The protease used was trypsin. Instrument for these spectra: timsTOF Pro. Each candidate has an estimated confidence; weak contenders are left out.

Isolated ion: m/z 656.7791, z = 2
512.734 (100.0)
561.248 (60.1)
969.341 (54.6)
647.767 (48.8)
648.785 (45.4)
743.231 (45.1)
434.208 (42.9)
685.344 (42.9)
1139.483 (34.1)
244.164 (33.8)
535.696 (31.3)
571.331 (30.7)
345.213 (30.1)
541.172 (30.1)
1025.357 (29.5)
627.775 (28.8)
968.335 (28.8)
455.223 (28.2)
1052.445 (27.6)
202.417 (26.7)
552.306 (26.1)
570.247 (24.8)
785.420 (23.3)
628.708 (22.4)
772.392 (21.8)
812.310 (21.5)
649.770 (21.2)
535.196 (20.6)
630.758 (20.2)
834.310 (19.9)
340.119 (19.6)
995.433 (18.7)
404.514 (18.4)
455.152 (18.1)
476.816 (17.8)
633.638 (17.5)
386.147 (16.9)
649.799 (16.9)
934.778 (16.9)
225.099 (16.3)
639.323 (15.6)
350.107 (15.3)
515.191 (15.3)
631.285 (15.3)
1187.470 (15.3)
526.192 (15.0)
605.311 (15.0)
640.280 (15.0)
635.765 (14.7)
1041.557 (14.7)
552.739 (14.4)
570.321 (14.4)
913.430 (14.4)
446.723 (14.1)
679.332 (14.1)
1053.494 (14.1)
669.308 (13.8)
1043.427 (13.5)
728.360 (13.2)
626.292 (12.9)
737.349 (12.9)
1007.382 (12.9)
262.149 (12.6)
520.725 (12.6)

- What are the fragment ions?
  244.164 y2+
345.213 y3+
570.321 y5+
772.392 y7+
455.223 y8++
512.734 y9++
1139.483 y10+
570.247 y10++
541.172 b4+
743.231 b6+
968.335 b8+
535.196 b9++
552.306 y5-H2O+
561.248 y10-H2O++
526.192 b9-H2O++
647.767 prec-H2O++
455.152 DHDS internal

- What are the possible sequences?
  (ac)-MDDHDSPQTPK
Est. probability: 0.98
Other contenders: none

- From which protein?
  Phosphofructokinase, platelet (PFKP, A0AC11B8M6), residues 1 to 11 (other genes whose proteins hold it: 1).